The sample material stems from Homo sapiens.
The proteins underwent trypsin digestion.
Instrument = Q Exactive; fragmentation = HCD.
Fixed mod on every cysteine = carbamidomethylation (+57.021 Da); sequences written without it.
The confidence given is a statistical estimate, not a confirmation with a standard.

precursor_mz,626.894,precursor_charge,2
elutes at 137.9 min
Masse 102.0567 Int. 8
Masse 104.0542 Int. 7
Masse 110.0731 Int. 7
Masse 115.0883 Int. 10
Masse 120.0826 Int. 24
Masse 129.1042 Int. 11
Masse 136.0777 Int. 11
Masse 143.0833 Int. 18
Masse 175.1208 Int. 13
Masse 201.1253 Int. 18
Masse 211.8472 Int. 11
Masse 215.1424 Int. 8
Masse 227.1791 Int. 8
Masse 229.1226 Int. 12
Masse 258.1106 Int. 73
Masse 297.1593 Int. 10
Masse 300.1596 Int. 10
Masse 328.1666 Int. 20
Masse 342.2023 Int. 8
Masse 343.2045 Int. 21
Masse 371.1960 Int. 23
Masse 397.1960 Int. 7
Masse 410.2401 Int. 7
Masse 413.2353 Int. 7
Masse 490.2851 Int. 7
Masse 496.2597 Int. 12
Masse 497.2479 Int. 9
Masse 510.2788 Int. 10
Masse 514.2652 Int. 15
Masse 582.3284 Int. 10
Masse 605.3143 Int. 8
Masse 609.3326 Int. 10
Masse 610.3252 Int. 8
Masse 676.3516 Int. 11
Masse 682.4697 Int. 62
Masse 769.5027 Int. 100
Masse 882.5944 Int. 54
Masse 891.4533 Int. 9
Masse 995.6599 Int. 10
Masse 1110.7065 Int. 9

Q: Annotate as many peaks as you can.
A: 175.12 y1 +R, 682.47 y6, 769.50 y7 +S, 882.59 y8 +L, 995.66 y9 +L, 1110.71 y10 +D, 143.08 b2 +AA, 258.11 b3 +D, 371.20 b4 +L, 115.09 a2, 343.20 a4, 201.13 int(LS), 227.18 int(LL), 229.12 int(DL), 300.16 int(ADL)

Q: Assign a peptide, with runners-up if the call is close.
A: AADLLSPLALLR [secure]